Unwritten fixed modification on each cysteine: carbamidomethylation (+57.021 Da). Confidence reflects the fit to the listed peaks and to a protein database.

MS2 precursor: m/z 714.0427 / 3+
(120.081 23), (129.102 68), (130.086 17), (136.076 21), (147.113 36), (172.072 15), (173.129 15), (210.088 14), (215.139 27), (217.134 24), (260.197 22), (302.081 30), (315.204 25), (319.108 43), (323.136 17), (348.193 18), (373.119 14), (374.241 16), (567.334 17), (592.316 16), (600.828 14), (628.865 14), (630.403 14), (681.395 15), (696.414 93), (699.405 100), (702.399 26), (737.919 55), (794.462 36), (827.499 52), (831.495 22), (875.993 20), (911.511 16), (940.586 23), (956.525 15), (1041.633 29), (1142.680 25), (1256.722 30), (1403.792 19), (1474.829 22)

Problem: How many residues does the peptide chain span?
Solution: 19 residues in total.

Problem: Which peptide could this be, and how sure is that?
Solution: NGM[Oxidation]AYIAFNTTIKPLDNLK
Confidence in the match: very high

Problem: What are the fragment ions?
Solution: 120.081 Imm-F; 129.102 y1-H2O; 130.086 y1-NH3; 136.076 Imm-Y; 147.113 y1; 172.072 b2; 215.139 int TI; 260.197 y2; 302.081 b3-NH3; 319.108 b3; 348.193 int AYI; 373.119 b4-NH3; 374.241 y3; 628.865 y11 2+; 681.395 y6-H2O; 699.405 y6; 702.399 y12 2+; 737.919 y13 2+; 794.462 y14 2+; 827.499 y7; 875.993 y15 2+; 911.511 y16 2+; 940.586 y8; 1041.633 y9; 1142.680 y10; 1256.722 y11; 1403.792 y12; 1474.829 y13

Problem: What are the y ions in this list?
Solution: y1, y2, y3, y6, y7, y8, y9, y10, y11, y12, y13, y14, y15 and y16.